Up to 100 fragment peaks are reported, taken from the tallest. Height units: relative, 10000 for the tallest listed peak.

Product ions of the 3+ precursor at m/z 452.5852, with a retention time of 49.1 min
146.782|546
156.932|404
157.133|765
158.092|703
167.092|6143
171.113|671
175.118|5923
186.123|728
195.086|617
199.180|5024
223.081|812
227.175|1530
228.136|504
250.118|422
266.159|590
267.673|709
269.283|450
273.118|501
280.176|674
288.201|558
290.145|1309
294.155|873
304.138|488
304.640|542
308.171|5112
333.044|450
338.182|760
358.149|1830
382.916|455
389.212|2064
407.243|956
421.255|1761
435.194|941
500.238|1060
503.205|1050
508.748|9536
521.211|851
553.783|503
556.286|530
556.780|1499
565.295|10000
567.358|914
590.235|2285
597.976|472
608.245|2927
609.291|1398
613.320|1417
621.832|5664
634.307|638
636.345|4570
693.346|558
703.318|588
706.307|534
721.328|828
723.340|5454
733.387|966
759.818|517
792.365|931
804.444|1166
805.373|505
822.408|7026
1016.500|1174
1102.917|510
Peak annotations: 175.118 [y1] | 290.145 [y2] | 389.212 [y3] | 609.291 [y5] | 723.340 [y6] | 822.408 [y7] | 508.748 [y8(2+)] | 565.295 [y9(2+)] | 621.832 [y10(2+)] | 227.175 [b2] | 267.673 [b4(2+)] | 158.092 [y1-NH3] | 273.118 [y2-NH3] | 706.307 [y6-NH3] | 500.238 [y8-NH3(2+)] | 556.286 [y9-H2O(2+)] | 556.780 [y9-NH3(2+)] | 613.320 [y10-NH3(2+)] | 199.180 [a2] | 266.159 [internal H(cam)V-CO] | 280.176 [internal LH(cam)-CO] | 294.155 [internal H(cam)V] | 308.171 [internal LH(cam)] | 407.243 [internal LH(cam)V] | 421.255 [internal LLH(cam)]
Matches:
  ILLH(cam)VNGYVDR - 0.90
Elemental formula: C61H98N18O17
Calculated mass: 1354.7357 Da
Precursor error: -1.4 ppm
Share of listed intensity explained: 64%
Backbone bonds with an ion: 9 of 10
Neutral mass: 1354.734 Da
Residues the ladder does not order: G7-Y8

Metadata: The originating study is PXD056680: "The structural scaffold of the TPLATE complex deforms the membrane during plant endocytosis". Organism of origin: Arabidopsis thaliana. Digested with trypsin.